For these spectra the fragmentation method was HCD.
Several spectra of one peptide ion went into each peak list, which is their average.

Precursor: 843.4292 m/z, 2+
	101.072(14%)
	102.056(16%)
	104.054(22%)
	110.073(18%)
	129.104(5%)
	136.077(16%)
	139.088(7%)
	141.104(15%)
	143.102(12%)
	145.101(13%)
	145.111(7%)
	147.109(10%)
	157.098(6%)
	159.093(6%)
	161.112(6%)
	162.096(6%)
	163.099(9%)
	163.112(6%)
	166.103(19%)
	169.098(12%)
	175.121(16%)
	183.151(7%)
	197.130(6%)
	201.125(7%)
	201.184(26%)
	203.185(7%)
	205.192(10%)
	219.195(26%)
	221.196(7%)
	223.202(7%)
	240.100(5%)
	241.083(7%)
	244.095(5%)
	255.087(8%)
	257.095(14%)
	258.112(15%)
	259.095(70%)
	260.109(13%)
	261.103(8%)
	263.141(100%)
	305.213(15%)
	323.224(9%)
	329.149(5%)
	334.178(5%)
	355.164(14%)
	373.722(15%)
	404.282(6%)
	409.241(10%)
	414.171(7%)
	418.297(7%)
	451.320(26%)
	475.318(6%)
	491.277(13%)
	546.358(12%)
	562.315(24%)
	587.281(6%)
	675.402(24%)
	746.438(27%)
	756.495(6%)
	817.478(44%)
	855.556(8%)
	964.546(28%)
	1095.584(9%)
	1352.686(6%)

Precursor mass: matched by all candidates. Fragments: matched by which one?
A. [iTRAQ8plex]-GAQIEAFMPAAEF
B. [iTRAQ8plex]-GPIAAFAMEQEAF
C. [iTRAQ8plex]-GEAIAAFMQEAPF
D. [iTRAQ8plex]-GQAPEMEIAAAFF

C fits best. Count the b and y ions that match: 0 for A, 0 for B, 10 for C and 0 for D.

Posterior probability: 99%
Fragment assignments: 263.141 is y2 | 817.478 is b6 | 964.546 is b7 | 746.438 is b5 | 562.315 is b3 | 675.402 is b4 | 104.054 is imm(M) | 102.056 is imm(E) | 305.213 is intact tag | 101.072 is imm(Q) | 491.277 is b2 | 1095.584 is b8 | 1352.686 is b10 | 329.149 is int QEA | 334.178 is y3